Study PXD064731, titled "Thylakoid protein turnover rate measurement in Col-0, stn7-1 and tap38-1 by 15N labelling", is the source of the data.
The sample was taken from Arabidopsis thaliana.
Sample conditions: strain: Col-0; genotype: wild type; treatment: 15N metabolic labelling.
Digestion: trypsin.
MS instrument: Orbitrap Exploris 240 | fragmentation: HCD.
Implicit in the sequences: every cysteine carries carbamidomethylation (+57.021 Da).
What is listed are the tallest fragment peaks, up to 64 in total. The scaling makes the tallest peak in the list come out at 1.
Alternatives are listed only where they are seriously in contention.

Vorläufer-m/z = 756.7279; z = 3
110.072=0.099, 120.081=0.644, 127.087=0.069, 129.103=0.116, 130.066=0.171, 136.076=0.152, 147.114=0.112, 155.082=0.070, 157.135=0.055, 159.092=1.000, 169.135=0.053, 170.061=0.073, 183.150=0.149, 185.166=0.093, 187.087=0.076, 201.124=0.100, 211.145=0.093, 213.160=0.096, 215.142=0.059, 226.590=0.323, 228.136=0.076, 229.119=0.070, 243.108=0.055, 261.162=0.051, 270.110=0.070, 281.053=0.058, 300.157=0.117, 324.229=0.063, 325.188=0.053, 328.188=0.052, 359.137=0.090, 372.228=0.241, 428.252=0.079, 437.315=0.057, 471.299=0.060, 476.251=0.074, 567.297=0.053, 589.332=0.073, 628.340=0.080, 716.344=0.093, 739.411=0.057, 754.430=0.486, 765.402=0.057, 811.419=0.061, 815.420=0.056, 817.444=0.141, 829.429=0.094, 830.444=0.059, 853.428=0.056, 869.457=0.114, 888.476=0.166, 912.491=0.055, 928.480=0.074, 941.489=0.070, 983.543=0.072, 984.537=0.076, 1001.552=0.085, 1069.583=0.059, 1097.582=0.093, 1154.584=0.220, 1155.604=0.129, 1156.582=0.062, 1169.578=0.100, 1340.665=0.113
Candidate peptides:
  MTCPLLLVWGDLDPWVGPAK (99%)
PTMs: only the fixed ones
Precursor error: +6.0 ppm
Backbone bonds with an ion: 10 of 19
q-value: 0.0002
Order taken from the database: M1-L6, D11-L12, P14-W15, G17-A19
Interpreted peaks: 147.114: y_1, 372.228: y_4, 471.299: y_5, 754.430: y_7, 869.457: y_8, 1097.582: y_10, 1154.584: y_11, 1340.665: y_12, 716.344: b_6, 829.429: b_7, 129.103: y_1-H2O, 201.124: y_2-NH3, 811.419: b_7-H2O, 324.229: PLL internal, 325.188: VGPA internal, 359.137: WGD internal, 437.315: PLLL internal, 159.092: imm(W)
Likely also present: VLDSNVNQALDVLADILQNSK/3 at m/z 757.07, with 213.160: b_2, 328.188: b_3, 476.251: y_4, 589.332: y_5, 817.444: y_7